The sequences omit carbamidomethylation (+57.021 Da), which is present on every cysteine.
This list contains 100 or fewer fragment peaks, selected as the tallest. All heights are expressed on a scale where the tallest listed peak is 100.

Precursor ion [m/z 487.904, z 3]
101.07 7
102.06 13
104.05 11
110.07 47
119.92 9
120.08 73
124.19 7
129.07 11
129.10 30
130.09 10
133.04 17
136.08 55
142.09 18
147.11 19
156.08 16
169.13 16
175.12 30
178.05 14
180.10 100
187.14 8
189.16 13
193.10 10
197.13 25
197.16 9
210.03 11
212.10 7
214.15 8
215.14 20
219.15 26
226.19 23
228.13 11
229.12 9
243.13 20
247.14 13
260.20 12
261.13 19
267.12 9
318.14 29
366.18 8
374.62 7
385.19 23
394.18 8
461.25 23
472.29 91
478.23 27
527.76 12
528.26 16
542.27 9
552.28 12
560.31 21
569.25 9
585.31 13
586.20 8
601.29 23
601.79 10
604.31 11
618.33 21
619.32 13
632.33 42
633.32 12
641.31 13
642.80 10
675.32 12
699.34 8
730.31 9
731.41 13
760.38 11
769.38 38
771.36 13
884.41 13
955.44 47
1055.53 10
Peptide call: LM(ox)FVADHCPSLR
Match confidence: confident
PTMs: oxidation on M2
Chemical formula: C63H100N18O18S2
Share of listed intensity explained: 41%
Backbone bonds with an ion: 8 of 11
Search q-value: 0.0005
Precursor neutral mass: 1460.690 Da
Peak identities: y1 (175.12), y4 (472.29), y5 (632.33), y6 (769.38), y6++ (385.19), y7 (884.41), y8 (955.44), y8++ (478.23), y9++ (527.76), y10++ (601.29), b2 (261.13), y4-NH3++ (228.13), b2-CH4SO (197.13), b6-H2O (675.32), int(M(ox)FV) (394.18), imm. M (104.05), imm. H (110.07), imm. F (120.08), imm. C(cam) (133.04)

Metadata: The digestion used trypsin. Spectra were acquired by HCD fragmentation; the instrument was Q Exactive.